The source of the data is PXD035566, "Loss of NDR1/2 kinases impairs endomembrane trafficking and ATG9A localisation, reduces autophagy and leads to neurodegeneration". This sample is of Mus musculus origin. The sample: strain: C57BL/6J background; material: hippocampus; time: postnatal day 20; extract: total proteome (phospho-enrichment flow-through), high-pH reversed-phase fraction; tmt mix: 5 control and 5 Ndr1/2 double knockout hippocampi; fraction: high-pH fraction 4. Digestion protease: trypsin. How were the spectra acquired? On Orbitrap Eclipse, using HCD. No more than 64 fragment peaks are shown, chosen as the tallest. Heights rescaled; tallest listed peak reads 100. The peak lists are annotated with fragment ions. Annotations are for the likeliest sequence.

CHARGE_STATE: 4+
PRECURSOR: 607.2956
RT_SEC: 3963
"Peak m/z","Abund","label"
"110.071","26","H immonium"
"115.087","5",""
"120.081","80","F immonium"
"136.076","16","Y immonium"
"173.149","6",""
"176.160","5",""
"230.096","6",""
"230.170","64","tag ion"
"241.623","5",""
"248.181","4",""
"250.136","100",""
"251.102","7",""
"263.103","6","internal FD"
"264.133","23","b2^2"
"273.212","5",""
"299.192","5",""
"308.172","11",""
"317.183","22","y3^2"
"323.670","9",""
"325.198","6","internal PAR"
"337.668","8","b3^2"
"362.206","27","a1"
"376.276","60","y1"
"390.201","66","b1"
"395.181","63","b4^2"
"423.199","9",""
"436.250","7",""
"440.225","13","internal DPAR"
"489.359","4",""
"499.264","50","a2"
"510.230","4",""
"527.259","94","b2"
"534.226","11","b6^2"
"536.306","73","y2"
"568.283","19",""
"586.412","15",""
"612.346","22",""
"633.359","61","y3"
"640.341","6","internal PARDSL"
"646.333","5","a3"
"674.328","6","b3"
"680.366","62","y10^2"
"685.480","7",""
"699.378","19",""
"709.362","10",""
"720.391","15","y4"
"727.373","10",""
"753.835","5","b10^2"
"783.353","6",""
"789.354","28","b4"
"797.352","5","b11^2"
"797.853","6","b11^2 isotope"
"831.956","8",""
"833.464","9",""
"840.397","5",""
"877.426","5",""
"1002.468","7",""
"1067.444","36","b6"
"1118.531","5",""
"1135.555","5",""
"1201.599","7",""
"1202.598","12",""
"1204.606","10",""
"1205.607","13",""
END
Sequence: (+229.16)-C(+57.02)HFDYDPARDSLSPC(+57.02)K(+229.16) (high, 99%)
Precursor mass error: -1.1 ppm
Intensity explained: 71%
Backbone bonds with an ion: 11 of 15